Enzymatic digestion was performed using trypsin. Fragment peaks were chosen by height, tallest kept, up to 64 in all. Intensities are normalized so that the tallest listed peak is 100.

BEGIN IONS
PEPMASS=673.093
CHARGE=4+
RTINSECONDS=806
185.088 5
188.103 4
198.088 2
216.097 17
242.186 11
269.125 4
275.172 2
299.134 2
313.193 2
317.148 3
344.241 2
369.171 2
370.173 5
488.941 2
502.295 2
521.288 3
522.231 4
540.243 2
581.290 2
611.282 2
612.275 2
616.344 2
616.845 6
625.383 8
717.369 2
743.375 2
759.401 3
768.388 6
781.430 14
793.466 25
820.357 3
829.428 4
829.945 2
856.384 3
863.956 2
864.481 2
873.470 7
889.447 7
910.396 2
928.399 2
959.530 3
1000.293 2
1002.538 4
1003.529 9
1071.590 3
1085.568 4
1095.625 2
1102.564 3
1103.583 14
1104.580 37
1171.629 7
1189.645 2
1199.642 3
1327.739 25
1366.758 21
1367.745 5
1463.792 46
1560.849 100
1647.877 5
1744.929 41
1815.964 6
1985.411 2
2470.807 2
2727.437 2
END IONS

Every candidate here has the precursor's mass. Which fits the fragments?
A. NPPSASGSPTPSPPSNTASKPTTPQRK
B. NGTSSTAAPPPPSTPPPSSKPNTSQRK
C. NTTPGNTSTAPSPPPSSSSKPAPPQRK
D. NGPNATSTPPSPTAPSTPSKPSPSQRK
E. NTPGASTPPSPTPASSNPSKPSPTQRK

C
The number of matched b and y ions is 1 for A, 1 for B, 14 for C, 1 for D and 2 for E.

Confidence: very high
Fragment matches:
625.383 → y5
313.193 → y5(2+)
793.466 → y7 +PA
1095.625 → y10 +SSK
1366.758 → y13 +PSS
1463.792 → y14 +P
1560.849 → y15 +P
1647.877 → y16 +S
1744.929 → y17 +P
1815.964 → y18 +A
1002.538 → y20(2+) +ST
759.401 → y23(3+) +GNT
216.097 → b2 +NT
317.148 → b3 +T
863.956 → y17-H2O(2+)
198.088 → b2-H2O
299.134 → b3-H2O
856.384 → b9-H2O
928.399 → b10-NH3
188.103 → a2
269.125 → int. PGN
370.173 → int. TPGN